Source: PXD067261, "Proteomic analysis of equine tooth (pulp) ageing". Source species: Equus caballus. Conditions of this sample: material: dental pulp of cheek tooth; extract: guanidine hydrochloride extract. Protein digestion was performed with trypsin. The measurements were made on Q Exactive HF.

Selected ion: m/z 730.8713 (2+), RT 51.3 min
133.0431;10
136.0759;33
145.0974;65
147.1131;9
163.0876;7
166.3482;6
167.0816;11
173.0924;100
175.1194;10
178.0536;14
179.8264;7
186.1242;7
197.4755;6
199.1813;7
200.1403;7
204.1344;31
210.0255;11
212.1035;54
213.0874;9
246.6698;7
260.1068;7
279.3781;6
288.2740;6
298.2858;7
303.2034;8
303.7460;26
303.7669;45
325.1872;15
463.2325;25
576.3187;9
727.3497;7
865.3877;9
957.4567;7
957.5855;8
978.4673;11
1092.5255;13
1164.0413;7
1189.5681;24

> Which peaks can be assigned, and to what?
| m/z | ion |
|---|---|
| 147.11 | y1 |
| 204.13 | y2 |
| 303.20 | y3 |
| 463.23 | y4 |
| 576.32 | y5 |
| 865.39 | y7 |
| 978.47 | y8 |
| 1092.53 | y9 |
| 1189.57 | y10 |
| 173.09 | b2 |
| 186.12 | y2-H2O |
| 145.10 | a2 |
| 212.10 | internal-PN |
| 260.11 | internal-C(+57.02)V |
| 325.19 | internal-PNL |
| 727.35 | internal-PNLC(+57.02)Q(+0.98)L |
| 133.04 | immonium C(cam) |

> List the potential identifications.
{"TAVPNLC(+57.02)Q(+0.98)LC(+57.02)VGK": "95%"}

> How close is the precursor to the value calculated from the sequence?
theoretical_mz=730.8654; error=+8.0 ppm.

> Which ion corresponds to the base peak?
The signal at m/z 173.0924 is annotated b2: the first 2 residues (TA), charge 1+.

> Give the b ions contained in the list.
b2.